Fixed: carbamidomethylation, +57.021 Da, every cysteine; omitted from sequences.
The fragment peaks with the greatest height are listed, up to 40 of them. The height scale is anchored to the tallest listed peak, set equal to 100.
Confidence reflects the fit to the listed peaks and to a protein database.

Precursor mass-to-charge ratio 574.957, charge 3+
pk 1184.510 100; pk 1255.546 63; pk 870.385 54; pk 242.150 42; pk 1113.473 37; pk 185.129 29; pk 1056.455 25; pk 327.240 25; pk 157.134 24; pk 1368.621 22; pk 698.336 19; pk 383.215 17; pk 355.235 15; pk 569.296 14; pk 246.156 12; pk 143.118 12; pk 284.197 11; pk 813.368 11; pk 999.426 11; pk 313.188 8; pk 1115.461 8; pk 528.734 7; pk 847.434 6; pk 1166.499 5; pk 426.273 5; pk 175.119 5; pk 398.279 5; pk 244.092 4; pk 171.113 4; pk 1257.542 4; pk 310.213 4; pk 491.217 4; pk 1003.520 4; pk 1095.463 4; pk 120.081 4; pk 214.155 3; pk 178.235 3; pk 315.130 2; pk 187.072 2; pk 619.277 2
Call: LAGILAAGGEGDEWHAR
Probability: 0.99
Theoretical neutral mass: 1721.8485 Da
Matched intensity: 94%
Bond coverage: 15 of 16
Protein: Proteasome activator complex subunit 4B-like (LOC113498779, A0A7E5W289)
Location: 1058-1074
Organism: Trichoplusia ni
Observed mass: 1721.849 Da
Fragment assignments:
* 143.118 = int. GI-CO
* 157.134 = a2
* 171.113 = int. GI
* 175.119 = y1
* 185.129 = b2
* 187.072 = int. GE
* 214.155 = a3
* 242.150 = b3
* 244.092 = int. GGE
* 246.156 = y2
* 284.197 = int. GIL
* 313.188 = int. LAAG
* 315.130 = int. AGGE
* 327.240 = a4
* 355.235 = b4
* 383.215 = y3
* 491.217 = y8-H2O 2+
* 528.734 = y9 2+
* 569.296 = y4
* 619.277 = y12-H2O 2+
* 698.336 = y5
* 813.368 = y6
* 870.385 = y7
* 999.426 = y8
* 1056.455 = y9
* 1095.463 = y10-H2O
* 1113.473 = y10
* 1166.499 = y11-H2O
* 1184.510 = y11
* 1255.546 = y12
* 1368.621 = y13

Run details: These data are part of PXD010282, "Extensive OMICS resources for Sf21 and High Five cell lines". Organisms in this study: Spodoptera frugiperda and Trichoplusia ni. Conditions of this sample: strain: High Five; material: cells; extract: tryptic peptides, high pH reversed-phase prefractionated; method: MaxQuant Andromeda peak list, HCD FTMS. Peptides were produced with trypsin as the protease. Charge deconvolution was applied to those fragments whose charge was readable.